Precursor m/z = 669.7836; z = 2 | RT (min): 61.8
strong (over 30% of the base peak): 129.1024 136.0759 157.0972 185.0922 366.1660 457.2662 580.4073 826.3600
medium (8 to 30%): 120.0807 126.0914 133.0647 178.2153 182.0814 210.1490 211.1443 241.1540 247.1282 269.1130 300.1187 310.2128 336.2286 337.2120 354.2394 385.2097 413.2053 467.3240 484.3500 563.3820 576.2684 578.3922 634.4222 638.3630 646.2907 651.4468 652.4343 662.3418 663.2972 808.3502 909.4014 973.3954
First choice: YPSDISYM[Oxidation]PSY 99%
Mods: oxidation on M8
Chemical formula: C61H83N11O21S
Theoretical neutral mass: 1337.5486 Da
Matched intensity: 33%
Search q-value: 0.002
Precursor neutral mass: 1337.553 Da
Explained peaks: y3+ = 366.1660, imm Y = 136.0759, b7+ = 826.3600, y2+ = 269.1130, PSDI internal = 413.2053, y1+ = 182.0814, b8+ = 973.3954, b6+ = 663.2972, PSD internal = 300.1187, b7-H2O+ = 808.3502, b5+ = 576.2684, b8-CH4SO+ = 909.4014

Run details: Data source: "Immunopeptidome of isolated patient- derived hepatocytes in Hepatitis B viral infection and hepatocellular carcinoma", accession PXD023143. Species: Homo sapiens. Digestion: none; peptides measured without protease treatment. Note that the data were acquired on Orbitrap Fusion Lumos with HCD fragmentation.